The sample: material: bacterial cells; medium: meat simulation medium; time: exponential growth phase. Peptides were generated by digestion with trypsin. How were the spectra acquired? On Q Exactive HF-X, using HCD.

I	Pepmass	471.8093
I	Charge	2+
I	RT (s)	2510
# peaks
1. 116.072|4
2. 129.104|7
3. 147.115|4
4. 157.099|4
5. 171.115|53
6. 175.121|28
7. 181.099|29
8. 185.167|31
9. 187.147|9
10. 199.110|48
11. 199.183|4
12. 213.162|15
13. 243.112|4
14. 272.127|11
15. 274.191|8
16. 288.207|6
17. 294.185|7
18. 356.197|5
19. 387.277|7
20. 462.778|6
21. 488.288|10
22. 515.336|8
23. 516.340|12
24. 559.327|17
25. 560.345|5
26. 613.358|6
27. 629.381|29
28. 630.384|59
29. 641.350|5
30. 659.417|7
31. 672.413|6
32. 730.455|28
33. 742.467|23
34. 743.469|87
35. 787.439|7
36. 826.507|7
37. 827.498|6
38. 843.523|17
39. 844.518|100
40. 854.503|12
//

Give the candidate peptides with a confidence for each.
VLAVQTLAK, probability 99%

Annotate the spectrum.
mz,ion
185.167,a2
730.455,y7
213.162,b2
826.507,y8-NH3
659.417,y6
129.104,y1-H2O
560.345,y5
147.115,y1
Apparently also in the isolation window: VGDLAAEIR/2 at m/z 472.27, with b2 157.099, y1 175.121, b3 272.127, y2 288.207, y4 488.288, y5 559.327, y6 672.413, y7 787.439